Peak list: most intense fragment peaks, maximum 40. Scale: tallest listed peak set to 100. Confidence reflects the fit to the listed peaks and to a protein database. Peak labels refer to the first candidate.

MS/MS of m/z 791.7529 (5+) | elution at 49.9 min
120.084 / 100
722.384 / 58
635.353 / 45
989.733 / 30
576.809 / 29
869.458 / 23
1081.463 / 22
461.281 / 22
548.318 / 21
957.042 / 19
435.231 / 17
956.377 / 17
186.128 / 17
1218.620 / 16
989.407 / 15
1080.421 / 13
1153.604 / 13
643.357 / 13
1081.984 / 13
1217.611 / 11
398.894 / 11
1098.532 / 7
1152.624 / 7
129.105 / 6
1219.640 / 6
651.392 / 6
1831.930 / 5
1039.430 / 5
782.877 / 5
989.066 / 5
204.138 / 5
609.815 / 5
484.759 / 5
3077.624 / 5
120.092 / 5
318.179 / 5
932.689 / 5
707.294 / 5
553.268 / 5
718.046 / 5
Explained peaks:
y_2 +GK 204.138
y_5 +GSL 461.281
y_10(2+) 484.759
imm. F 120.084
Ranked matches:
#1 EGKVMIEEEMKEEMKEDVDPHN[Deamidated]GADDVFSSSGSLGK, probability 45%
#2 EGKVMIEEEMKEEMKEDVDPHNGADDVFSSSGSLGK with an M+1 precursor, probability 15%
Observed mass: 3953.728 Da

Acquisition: The material is from Homo sapiens. Protein digestion was performed with trypsin. Dissociation method: HCD.